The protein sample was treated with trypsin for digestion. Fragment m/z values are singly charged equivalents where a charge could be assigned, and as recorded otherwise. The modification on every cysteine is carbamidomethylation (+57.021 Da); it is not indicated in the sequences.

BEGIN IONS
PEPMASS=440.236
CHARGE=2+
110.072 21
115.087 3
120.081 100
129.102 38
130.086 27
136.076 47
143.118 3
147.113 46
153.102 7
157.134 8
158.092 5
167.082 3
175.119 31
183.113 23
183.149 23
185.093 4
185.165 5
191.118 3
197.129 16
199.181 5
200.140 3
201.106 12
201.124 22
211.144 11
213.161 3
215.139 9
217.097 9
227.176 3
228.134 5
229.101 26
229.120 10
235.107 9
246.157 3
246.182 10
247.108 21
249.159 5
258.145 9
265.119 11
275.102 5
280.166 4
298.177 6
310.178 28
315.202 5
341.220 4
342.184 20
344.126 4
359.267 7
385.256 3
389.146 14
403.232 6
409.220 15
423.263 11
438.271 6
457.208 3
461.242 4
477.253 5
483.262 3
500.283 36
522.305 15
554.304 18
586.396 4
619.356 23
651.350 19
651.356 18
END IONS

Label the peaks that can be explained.
129.10 is y1-H2O, 130.09 is y1-NH3, 136.08 is Imm-Y, 147.11 is y1, 201.12 is a2, 229.12 is b2, 298.18 is a3, 310.18 is y2, 342.18 is internal PML, 423.26 is y3, 554.30 is y4, 651.36 is y5

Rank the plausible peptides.
- LDPMLYK (prob. 0.98)